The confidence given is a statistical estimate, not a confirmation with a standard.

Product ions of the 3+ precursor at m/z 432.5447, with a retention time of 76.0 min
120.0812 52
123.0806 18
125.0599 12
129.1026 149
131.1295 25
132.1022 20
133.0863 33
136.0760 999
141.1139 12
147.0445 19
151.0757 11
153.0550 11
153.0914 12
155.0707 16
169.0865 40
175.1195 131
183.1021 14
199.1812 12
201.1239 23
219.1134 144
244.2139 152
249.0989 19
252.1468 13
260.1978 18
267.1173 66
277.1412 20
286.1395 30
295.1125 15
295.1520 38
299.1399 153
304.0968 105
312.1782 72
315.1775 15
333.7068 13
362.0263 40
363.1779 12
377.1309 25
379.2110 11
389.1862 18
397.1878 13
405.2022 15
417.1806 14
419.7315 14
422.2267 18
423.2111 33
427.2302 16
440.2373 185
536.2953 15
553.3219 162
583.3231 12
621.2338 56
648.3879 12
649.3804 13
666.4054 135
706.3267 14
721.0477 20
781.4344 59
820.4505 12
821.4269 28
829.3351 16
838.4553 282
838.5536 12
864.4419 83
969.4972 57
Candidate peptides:
* YYMGDLIQHR (very strong)
Elemental formula: C58H86N16O16S; Theoretical neutral mass: 1294.6128 Da; Precursor error: -0.4 ppm; Matched intensity: 69%; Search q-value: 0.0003; Source protein: Cip1-interacting zinc finger protein (CIZ1, Q9ULV3); Position in protein: 662-671; Taxon: Homo sapiens; Measured neutral mass: 1294.612 Da; Order not fixed by the main ion series: none
Assigned peaks:
120.0812 52 none
123.0806 18 none
125.0599 12 none
129.1026 149 none
131.1295 25 none
132.1022 20 none
133.0863 33 none
136.0760 999 immonium Y
141.1139 12 none
147.0445 19 none
151.0757 11 none
153.0550 11 none
153.0914 12 none
155.0707 16 none
169.0865 40 none
175.1195 131 y1
183.1021 14 none
199.1812 12 none
201.1239 23 none
219.1134 144 none
244.2139 152 none
249.0989 19 none
252.1468 13 none
260.1978 18 none
267.1173 66 internal YM-CO
277.1412 20 none
286.1395 30 internal GDL
295.1125 15 internal YM
295.1520 38 y2-NH3
299.1399 153 a2
304.0968 105 internal MGD
312.1782 72 y2
315.1775 15 none
333.7068 13 y5^2
362.0263 40 none
363.1779 12 none
377.1309 25 none
379.2110 11 internal IQH
389.1862 18 none
397.1878 13 none
405.2022 15 none
417.1806 14 internal MGDL
419.7315 14 y7^2
422.2267 18 y3-H2O
423.2111 33 y3-NH3
427.2302 16 none
440.2373 185 y3
536.2953 15 y4-NH3
553.3219 162 y4
583.3231 12 none
621.2338 56 none
648.3879 12 none
649.3804 13 y5-NH3
666.4054 135 y5
706.3267 14 none
721.0477 20 none
781.4344 59 y6
820.4505 12 y7-H2O
821.4269 28 y7-NH3
829.3351 16 none
838.4553 282 y7
838.5536 12 none
864.4419 83 none
969.4972 57 y8

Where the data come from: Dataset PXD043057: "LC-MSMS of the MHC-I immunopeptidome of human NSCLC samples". Source organism: Homo sapiens. The sample: material: lung tumor tissue; clinical group: non-small cell lung carcinoma; extract: MHC class I immunoprecipitation (W6/32), eluted peptides. Was there a digestion step? No, the peptides were measured without protease treatment. MS/MS acquired on orbitrap.